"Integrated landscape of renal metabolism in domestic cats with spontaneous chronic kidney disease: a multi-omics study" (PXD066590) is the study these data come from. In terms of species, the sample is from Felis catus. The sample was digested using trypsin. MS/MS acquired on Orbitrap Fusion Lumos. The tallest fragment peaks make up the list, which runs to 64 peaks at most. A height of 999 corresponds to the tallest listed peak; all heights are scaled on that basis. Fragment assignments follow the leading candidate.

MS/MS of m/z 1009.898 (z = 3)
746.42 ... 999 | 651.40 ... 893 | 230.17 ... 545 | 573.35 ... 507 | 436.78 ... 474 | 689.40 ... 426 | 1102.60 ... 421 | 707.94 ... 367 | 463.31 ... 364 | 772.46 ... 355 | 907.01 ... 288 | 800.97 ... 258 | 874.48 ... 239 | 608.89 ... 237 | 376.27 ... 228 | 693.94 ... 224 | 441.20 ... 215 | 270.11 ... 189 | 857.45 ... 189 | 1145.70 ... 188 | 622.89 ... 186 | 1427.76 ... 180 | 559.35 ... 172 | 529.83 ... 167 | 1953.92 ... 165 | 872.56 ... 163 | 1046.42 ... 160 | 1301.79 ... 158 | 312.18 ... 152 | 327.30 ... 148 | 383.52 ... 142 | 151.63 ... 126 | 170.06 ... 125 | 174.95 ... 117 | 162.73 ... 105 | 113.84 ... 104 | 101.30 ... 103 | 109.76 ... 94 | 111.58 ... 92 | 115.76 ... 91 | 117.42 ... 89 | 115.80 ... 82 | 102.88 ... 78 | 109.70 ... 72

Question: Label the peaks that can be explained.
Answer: cleaved tag = 230.17 | internal-GPD = 270.11 | y1 = 376.27 | b4^2 = 436.78 | internal-PDID = 441.20 | y2 = 463.31 | b6^2 = 529.83 | b7^2 = 573.35 | b8^2 = 622.89 | b9^2 = 651.40 | y4 = 689.40 | b10^2 = 707.94 | y5 = 746.42 | b11^2 = 772.46 | b12^2 = 800.97 | y6-17 = 857.45 | b4 = 872.56 | y6 = 874.48 | b14^2 = 907.01 | y8 = 1102.60 | b7 = 1145.70 | b9 = 1301.79 | y11 = 1427.76

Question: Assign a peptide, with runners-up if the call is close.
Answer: [TMT6plex]-LK[TMT6plex]GDVSSVGLEGPDIDLQGPESK[TMT6plex] (prob. 0.99)

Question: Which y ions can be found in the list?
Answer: y1, y2, y4, y5, y6, y8 and y11.

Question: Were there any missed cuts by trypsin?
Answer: Missed after K2; count 1.

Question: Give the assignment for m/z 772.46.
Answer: Peak at m/z 772.46, assigned b11^2: the first 11 residues (LKGDVSSVGLE), charge 2+.